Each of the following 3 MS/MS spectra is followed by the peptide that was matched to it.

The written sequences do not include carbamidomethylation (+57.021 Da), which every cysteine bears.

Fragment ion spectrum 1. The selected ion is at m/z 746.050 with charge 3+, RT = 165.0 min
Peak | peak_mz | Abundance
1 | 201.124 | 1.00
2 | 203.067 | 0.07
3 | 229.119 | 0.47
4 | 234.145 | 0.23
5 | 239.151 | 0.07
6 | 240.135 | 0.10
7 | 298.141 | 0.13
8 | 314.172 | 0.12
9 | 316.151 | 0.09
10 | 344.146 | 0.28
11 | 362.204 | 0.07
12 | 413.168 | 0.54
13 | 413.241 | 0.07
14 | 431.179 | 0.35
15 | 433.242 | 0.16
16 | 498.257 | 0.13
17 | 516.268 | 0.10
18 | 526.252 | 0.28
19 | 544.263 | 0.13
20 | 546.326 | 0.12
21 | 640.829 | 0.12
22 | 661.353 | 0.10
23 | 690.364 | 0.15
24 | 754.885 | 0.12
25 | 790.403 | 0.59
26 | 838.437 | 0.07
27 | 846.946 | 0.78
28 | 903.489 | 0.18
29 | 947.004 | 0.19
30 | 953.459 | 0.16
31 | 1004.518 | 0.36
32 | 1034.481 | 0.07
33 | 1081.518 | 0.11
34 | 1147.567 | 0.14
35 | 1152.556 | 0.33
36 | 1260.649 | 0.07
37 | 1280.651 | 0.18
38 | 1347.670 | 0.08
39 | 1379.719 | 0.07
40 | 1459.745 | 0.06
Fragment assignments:
234.145,y2
362.204,y3
433.242,y4
546.326,y5
661.353,y6
790.403,y7
953.459,y8
1081.518,y9
1152.556,y10
1280.651,y11
640.829,y11++
1379.719,y12
690.364,y12++
754.885,y13++
846.946,y15++
903.489,y16++
947.004,y17++
1004.518,y18++
229.119,b2
344.146,b3
431.179,b4
544.263,b5
838.437,y15-NH3++
413.168,b4-H2O
526.252,b5-H2O
201.124,a2
316.151,a3
516.268,a5
203.067,internal-DS
314.172,internal-IAE
413.241,internal-IAEV
Assignment: DLDSIIAEVKAQYEDIAQKS
Confidence: 0.99
Calculated mass: 2235.1271 Da
Precursor neutral mass: 2235.128 Da

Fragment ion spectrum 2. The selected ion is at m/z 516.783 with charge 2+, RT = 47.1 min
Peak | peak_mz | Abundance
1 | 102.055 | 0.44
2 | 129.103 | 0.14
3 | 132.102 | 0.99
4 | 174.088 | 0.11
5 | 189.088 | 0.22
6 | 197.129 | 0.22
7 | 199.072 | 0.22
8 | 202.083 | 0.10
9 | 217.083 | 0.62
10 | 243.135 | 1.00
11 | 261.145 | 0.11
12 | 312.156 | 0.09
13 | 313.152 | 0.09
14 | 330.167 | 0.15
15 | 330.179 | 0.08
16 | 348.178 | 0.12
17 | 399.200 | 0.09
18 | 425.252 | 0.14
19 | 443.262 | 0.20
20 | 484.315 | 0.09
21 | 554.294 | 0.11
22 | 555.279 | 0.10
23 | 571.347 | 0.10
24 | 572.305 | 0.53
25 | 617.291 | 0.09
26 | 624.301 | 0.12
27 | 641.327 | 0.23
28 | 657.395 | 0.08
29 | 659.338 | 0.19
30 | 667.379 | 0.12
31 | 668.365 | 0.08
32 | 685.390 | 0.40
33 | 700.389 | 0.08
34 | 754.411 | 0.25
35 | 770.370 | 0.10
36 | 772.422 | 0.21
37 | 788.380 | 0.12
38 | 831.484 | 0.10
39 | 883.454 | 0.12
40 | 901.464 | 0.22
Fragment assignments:
132.102,y1
261.145,y2
348.178,y3
831.484,y7
202.083,b2
330.179,b3
443.262,b4
572.305,b5
685.390,b6
772.422,b7
901.464,b8
243.135,y2-H2O
330.167,y3-H2O
313.152,b3-NH3
425.252,b4-H2O
554.294,b5-H2O
555.279,b5-NH3
667.379,b6-H2O
668.365,b6-NH3
754.411,b7-H2O
883.454,b8-H2O
174.088,a2
657.395,a6
189.088,internal-SE-CO
199.072,internal-SE-H2O
217.083,internal-SE
484.315,internal-KIEI
102.055,imm. E
Assignment: NSKIEISEL
Confidence: 0.99
Calculated mass: 1031.5499 Da
Precursor neutral mass: 1031.551 Da

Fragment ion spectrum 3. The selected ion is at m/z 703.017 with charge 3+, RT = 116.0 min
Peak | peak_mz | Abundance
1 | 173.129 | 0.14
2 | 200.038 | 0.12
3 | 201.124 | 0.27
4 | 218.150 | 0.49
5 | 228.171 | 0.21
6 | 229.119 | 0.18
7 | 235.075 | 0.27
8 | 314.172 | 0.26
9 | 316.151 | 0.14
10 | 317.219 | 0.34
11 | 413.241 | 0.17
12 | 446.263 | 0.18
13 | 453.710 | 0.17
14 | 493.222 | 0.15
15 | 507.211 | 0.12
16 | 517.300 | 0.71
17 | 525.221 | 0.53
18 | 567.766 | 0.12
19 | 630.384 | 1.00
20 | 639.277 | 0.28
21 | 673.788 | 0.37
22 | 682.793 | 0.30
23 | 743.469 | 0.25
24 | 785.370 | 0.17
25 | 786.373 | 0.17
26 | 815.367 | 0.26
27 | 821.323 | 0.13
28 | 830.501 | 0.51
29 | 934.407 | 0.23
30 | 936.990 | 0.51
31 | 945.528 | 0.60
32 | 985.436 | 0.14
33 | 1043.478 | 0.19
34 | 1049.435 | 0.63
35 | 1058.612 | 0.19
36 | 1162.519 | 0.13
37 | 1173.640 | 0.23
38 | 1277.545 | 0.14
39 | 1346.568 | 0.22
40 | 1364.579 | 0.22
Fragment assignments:
218.150,y2
317.219,y3
446.263,y4
517.300,y5
630.384,y6
743.469,y7
830.501,y8
945.528,y9
1058.612,y10
1173.640,y11
936.990,y17++
235.075,b2
821.323,b7
934.407,b8
1049.435,b9
525.221,b9++
1162.519,b10
1277.545,b11
639.277,b11++
1364.579,b12
682.793,b12++
201.124,y2-NH3
985.436,b9-CH4SO
1346.568,b12-H2O
673.788,b12-H2O++
228.171,internal-VK
229.119,internal-LD
314.172,internal-IAE
316.151,internal-LDS
413.241,internal-IAEV
Assignment: SM(ox)DNSRNLDLDSIIAEVKA
Confidence: 0.85
Could also be: SM(ox)DNNRSLDLDSIIAEVKA (confidence 0.05)
The fragments do not clearly separate these candidates.
Calculated mass: 2106.0263 Da
Precursor neutral mass: 2106.029 Da

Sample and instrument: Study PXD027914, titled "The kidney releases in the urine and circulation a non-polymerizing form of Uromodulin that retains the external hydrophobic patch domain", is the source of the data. The material is from Homo sapiens. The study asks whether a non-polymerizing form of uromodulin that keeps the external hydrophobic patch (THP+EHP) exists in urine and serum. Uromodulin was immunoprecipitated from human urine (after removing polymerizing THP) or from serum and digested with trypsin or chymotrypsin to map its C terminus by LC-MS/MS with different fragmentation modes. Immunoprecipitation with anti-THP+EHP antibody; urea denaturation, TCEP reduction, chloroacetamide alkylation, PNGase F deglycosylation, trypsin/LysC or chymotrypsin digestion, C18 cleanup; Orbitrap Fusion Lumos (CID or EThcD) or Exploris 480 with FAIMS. Recorded for this sample: method: Orbitrap Fusion Lumos, chymotrypsin digest, EThcD. Protease used: chymotrypsin. The experiment used HCD for fragmentation.